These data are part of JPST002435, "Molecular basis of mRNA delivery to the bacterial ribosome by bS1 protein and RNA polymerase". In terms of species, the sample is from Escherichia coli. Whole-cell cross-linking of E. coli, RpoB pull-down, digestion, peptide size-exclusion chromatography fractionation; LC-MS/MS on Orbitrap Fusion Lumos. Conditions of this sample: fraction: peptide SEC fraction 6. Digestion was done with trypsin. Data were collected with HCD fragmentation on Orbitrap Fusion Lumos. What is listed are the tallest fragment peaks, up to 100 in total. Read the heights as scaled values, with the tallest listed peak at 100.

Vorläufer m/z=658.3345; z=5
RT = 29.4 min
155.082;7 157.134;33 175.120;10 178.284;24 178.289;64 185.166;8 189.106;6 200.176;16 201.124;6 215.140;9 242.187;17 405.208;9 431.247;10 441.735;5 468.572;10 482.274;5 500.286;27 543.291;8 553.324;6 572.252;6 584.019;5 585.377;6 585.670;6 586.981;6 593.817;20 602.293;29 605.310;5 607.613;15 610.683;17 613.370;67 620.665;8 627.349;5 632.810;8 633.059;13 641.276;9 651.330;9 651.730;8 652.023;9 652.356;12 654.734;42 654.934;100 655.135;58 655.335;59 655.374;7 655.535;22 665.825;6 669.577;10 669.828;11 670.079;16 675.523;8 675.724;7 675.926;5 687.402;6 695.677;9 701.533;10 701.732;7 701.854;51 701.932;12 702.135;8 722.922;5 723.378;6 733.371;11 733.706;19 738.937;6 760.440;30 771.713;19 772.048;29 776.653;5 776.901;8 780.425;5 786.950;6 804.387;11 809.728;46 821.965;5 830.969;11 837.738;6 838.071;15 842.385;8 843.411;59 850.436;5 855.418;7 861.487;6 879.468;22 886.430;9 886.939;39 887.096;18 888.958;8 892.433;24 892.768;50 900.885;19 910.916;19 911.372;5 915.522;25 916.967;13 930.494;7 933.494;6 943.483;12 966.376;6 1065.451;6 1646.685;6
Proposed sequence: RIETLFTNDLDHGPYISETLRVDPTNDR
P(correct): 0.99
Alternatives: none
Chemical formula: C142H223N41O49
Mass error: +4.3 ppm
Backbone bonds with an ion: 14 of 27
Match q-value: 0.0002
Annotated peaks: y1 175.120 | b7^2 431.247 | b4-H2O 482.274 | b4 500.286 | y9^2 543.291 | a5 585.377 | y10^2 593.817 | y5 602.293 | b5 613.370 | b11-NH3^2 651.330 | precursor-H2O^5 654.734 | precursor-NH3^5 654.934 | precursor-NH3^5 13C 655.135 | precursor-NH3^5 13C2 655.335 | precursor-NH3^5 13C3 655.535 | y18^3 695.677 | y12^2 701.854 | y19^3 733.371 | y19^3 13C 733.706 | b6 760.440 | y20^3 771.713 | y20^3 13C 772.048 | y21^3 809.728 | y22^3 843.411 | b7 861.487 | b15^2 886.939 | y23^3 892.433 | y23^3 13C 892.768 | y16^2 916.967 | b16^2 943.483